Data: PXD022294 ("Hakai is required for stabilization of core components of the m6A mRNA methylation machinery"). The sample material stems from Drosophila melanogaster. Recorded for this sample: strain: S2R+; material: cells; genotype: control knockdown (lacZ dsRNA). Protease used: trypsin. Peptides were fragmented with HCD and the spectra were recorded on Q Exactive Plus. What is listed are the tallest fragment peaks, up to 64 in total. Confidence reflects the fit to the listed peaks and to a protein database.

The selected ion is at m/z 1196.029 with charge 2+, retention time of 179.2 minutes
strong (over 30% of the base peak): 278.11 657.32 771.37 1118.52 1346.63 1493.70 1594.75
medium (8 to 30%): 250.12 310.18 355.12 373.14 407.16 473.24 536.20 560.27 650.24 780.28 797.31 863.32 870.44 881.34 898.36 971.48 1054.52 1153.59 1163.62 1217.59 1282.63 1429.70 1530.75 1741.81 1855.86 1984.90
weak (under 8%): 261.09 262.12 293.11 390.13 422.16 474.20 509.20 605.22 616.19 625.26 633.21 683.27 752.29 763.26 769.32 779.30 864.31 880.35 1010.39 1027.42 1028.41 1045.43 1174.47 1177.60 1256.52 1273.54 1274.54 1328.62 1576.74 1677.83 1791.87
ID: NYEENFTFEVM[Oxidation]TVNPSYYK
Assignment confidence: 99%
Runners-up: n/a
Modifications: oxidation on M11; Elemental formula: C109H151N23O36S; Calculated mass: 2390.0413 Da; Matched intensity: 91%; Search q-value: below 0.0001; Protein: Drosophila dodeca-satellite protein 1 (Dp1, Q9U982); Protein's organism: Drosophila melanogaster; Stretches of unproven order: N1-Y2, Y18-K19
Ions assigned:
657.32	y(5)
771.37	y(6)
1594.75	y(13)
1493.70	y(12)
1346.63	y(11)
1118.52	y(9)
278.11	b(2)
1217.59	y(10)
250.12	a(2)
407.16	b(3)
971.48	y(8)
797.31	b(6)
310.18	y(2)
1530.75	y(13)-CH4SO
780.28	b(6)-NH3
536.20	b(4)
1741.81	y(14)
870.44	y(7)
1054.52	y(9)-CH4SO
1855.86	y(15)
1429.70	y(12)-CH4SO
473.24	y(3)
1153.59	y(10)-CH4SO
1282.63	y(11)-CH4SO
881.34	b(7)-NH3
560.27	y(4)
898.36	b(7)
373.14	internal EEN
650.24	b(5)
355.12	internal EEN-H2O
1984.90	y(16)
633.21	b(5)-NH3
261.09	b(2)-NH3
1677.83	y(14)-CH4SO
880.35	b(7)-H2O
293.11	internal YE
1576.74	y(13)-H2O
1328.62	y(11)-H2O
1028.41	b(8)-H2O iso1
390.13	b(3)-NH3
1174.47	b(9)
422.16	internal YEE
1256.52	b(10)-NH3
1027.42	b(8)-H2O
1045.43	b(8)
262.12	internal NF
1274.54	b(10) iso1
779.30	b(6)-H2O
1273.54	b(10)
769.32	a(6)